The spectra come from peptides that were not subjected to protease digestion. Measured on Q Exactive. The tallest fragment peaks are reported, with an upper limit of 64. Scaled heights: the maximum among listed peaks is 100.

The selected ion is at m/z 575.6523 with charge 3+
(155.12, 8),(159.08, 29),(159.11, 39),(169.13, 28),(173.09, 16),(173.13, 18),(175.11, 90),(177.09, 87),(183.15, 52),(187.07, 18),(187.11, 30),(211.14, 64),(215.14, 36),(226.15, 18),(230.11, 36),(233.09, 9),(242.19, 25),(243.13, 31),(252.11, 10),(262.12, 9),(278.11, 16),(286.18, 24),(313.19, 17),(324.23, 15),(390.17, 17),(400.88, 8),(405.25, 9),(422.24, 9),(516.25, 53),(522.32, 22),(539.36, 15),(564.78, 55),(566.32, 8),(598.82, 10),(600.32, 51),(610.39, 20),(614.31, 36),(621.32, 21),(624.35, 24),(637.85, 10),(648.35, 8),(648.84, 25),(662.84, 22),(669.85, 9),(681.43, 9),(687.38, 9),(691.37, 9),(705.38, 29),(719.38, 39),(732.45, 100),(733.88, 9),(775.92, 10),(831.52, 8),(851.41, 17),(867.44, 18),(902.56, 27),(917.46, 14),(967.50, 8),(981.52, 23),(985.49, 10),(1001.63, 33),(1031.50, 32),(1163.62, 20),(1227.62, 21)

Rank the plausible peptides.
LEM(ox)YKVHNPVPLIVG
Confidence in the match: near certain

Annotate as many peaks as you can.
175.11 y2+; 564.78 b9++; 516.25 b8++; 719.38 b12++; 215.14 a2+; 614.31 b10++; 1031.50 b8+; 243.13 b2+; 662.84 b11++; 1227.62 b10+; 1163.62 b10-CH4SO+; 390.17 b3+; 324.23 int(PLI); 917.46 b7+; 775.92 b13++; 967.50 b8-CH4SO+

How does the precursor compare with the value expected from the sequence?
Referenced to the computed m/z of 575.6516, the error is +1.1 ppm.

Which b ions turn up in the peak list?
b2, b3, b7, b8, b9, b10, b11, b12 and b13.

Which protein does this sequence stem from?
Integrin alpha-X (Itgax, Q9QXH4, Mus musculus), residues 1106 to 1120.